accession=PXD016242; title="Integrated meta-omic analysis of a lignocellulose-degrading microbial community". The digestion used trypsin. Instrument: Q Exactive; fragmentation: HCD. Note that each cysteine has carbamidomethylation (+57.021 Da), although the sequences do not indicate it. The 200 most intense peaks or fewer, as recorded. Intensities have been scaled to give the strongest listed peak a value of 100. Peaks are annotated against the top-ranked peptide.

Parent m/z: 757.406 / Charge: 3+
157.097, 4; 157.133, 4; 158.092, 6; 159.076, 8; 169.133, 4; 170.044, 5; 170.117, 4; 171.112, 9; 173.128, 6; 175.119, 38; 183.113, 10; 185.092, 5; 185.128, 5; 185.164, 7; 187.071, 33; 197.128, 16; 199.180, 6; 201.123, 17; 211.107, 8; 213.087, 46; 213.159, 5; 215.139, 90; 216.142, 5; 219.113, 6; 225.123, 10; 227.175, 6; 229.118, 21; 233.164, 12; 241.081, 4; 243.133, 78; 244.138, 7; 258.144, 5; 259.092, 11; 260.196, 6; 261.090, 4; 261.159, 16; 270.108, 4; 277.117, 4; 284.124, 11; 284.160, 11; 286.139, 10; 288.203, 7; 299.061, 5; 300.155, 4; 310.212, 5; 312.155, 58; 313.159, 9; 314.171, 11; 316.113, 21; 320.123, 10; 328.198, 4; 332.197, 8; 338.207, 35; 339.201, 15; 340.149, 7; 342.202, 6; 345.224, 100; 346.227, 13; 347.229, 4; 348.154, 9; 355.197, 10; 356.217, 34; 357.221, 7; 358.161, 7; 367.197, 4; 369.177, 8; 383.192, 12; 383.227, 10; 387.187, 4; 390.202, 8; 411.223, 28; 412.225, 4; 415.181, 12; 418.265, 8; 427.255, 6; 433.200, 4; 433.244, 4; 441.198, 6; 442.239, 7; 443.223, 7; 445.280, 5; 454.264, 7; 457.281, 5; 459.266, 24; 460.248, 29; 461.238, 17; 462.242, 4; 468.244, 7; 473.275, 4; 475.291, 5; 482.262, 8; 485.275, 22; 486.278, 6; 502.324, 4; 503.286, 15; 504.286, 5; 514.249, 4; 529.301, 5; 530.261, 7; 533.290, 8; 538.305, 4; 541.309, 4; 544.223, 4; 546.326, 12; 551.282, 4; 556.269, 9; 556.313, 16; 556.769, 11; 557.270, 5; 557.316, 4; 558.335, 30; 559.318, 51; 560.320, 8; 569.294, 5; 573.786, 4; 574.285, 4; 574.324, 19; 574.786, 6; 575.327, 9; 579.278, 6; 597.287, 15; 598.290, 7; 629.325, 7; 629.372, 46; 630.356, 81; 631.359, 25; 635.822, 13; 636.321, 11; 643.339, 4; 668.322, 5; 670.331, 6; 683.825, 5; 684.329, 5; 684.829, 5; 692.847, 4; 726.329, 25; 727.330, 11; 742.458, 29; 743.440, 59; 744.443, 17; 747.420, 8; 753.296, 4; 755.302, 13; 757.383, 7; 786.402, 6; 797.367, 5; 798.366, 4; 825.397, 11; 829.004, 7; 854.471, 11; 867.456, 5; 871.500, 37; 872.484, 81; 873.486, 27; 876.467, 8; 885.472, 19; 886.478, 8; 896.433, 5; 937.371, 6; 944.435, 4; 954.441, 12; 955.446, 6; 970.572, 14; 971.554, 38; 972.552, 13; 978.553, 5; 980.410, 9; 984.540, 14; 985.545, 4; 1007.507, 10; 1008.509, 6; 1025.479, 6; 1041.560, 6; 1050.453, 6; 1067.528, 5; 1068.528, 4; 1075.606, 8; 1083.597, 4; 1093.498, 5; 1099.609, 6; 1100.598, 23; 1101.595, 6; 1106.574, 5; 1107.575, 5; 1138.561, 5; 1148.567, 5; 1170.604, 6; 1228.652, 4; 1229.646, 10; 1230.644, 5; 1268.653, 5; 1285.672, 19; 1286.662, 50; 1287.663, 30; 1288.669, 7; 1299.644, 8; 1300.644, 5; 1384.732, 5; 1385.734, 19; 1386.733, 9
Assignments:
345.224 y3
215.139 a2
872.484 y8
630.356 y6
243.133 b2
743.440 y7
312.155 internal PDV
559.318 y5
1286.662 y12
213.087 internal PD
971.554 y9
175.119 y1
338.207 b3-H2O
356.217 b3
187.071 internal GE
1287.663 y12 isotope
460.248 y4
411.223 internal PDVV
873.486 y8 isotope
631.359 y6 isotope
1100.598 y10
485.275 b4-H2O
316.113 internal GEE
229.118 internal EV
574.324 b5
885.472 b8
1385.734 y13
744.443 y7 isotope
201.123 internal EV-CO
261.159 internal LF
556.313 b5-H2O
597.287 internal PDVVGE
503.286 b4
984.540 b9
972.552 y9 isotope
346.227 y3 isotope
233.164 internal LF-CO
383.192 internal APDV
415.181 internal VGEE
546.326 a5
284.124 internal APD
854.471 y8-H2O
314.171 internal DVV
259.092 internal EE
286.139 internal VGE
225.123 b2-H2O
1229.646 y11
575.327 b5 isotope
171.112 internal AV
313.159 internal PDV isotope
1386.733 y13 isotope
1299.644 b12
886.478 b8 isotope
332.197 internal LFA
159.076 internal GE-CO
211.107 internal EV-H2O
560.320 y5 isotope
357.221 b3 isotope
288.203 y2
358.161 internal EEV
244.138 b2 isotope
468.244 internal PDVVG
1288.669 y12 2nd isotope
340.149 internal EEV-H2O
442.239 y4-H2O
443.223 y4-NH3
598.290 internal PDVVGE isotope
227.175 internal IL
158.092 y1-NH3
199.180 internal IL-CO
219.113 internal FA
1101.595 y10 isotope
1041.560 b10
486.278 b4-H2O isotope
1170.604 b11
342.202 internal VEL
786.402 b7
185.092 internal PD-CO
504.286 b4 isotope
1300.644 b12 isotope
216.142 a2 isotope
1230.644 y11 isotope
185.128 internal LA
475.291 a4
1268.653 y12-H2O
867.456 b8-H2O
445.280 internal ILFA
241.081 internal EE-H2O
157.133 internal LA-CO
412.225 internal PDVV isotope
347.229 y3 2nd isotope
557.316 b5-H2O isotope
157.097 internal VG
328.198 y3-NH3
985.545 b9 isotope
Candidate: EILFAPDVVGEEVELAVN[Deamidated]GLR
Posterior probability: 0.95
Other candidates: n/a
Modifications: deamidation on N18
Molecular formula: C102H164N24O34
Calculated monoisotopic mass: 2269.1842 Da
Share of listed intensity explained: 67%
Bonds covered: 18 of 20
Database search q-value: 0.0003
From protein: Phosphoglycerate kinase (pgk, B5Y8I0)
Protein positions: 88-108
Order taken from the database: E1-I2, P6-D7